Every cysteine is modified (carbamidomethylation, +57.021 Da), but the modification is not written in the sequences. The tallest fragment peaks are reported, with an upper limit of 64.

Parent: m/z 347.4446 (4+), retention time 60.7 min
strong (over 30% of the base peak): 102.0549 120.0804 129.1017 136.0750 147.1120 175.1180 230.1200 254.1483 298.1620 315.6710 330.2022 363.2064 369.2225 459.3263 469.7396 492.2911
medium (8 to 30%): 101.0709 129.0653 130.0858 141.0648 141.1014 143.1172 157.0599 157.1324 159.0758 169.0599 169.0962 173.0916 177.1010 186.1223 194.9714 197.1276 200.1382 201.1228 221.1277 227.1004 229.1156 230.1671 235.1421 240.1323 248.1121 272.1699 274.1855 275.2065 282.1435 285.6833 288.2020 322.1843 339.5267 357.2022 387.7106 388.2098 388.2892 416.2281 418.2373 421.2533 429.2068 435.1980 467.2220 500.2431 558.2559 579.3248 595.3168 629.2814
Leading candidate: EGIAKNDAEALKK
Reliability: 99%
Next best: none close
PTMs: none; Elemental formula: C59H103N17O21; Calculated mass: 1385.7514 Da; Precursor error: -1.5 ppm; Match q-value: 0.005
Interpreted peaks:
ion	m/z
y1	147.1120
y2	275.2065
y3	388.2892
y4	459.3263
y4 2+	230.1671
y6 2+	330.2022
y9 3+	339.5267
y10 3+	363.2064
b10 2+	500.2431
y1-H2O	129.1017
y1-NH3	130.0858
y5-H2O 2+	285.6833
b2-H2O	169.0599
b3-H2O	282.1435
b6-H2O	595.3168
b6-H2O 2+	298.1620
a1	102.0549
a2	159.0758
internal AKND	429.2068

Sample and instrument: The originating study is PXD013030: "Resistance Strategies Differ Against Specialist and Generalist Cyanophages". Sample conditions: organism: Synechococcus; treatment: cyanophage infection. Digestion was done with trypsin. Instrument used: Q Exactive. Fragmentation used: HCD.